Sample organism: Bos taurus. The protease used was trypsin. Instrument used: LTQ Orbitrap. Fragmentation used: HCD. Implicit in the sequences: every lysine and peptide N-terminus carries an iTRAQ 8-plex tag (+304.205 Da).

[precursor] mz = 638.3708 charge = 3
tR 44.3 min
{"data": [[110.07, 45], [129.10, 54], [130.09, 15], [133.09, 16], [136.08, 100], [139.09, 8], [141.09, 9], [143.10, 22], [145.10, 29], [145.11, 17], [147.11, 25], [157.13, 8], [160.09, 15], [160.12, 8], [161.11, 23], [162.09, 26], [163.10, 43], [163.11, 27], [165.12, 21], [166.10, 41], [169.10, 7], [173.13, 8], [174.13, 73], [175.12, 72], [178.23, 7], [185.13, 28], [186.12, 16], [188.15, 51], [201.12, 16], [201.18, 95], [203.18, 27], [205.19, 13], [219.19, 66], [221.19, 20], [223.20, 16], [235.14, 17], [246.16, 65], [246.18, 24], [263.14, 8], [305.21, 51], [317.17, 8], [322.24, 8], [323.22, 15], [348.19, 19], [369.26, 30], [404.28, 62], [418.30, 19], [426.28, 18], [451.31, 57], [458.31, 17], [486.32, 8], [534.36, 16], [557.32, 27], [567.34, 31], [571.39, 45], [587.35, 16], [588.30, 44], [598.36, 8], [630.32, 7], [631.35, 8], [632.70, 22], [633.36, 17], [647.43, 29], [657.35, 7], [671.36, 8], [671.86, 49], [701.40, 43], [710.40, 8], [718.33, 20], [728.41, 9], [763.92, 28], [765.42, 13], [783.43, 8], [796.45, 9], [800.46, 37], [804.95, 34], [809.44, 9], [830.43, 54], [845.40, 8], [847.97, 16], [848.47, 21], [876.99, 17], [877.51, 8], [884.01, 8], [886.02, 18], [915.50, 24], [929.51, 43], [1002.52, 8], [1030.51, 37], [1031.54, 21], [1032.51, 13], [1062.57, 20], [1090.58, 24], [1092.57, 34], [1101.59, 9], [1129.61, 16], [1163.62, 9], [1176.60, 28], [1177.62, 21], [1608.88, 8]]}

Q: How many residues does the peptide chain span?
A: The peptide has 11 residues.

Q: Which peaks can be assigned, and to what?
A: y1 at 175.12, tag ion at 305.21, b6++ at 671.86, y5 at 571.39, y7 at 800.46, b1++ at 369.26, b8++ at 763.92, y10 at 1176.60, b4++ at 557.32, y8 at 915.50, precursor-NH3+++ at 632.70, y9 at 1062.57, b2++ at 426.28, y4 at 458.31, b7++ at 728.41, y7-NH3 at 783.43

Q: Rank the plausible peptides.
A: KNFDNDIALVR (very high, 99%)

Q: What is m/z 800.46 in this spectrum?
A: At m/z 800.46 the ion is y7, which denotes the last 7 residues (NDIALVR), charge 1+.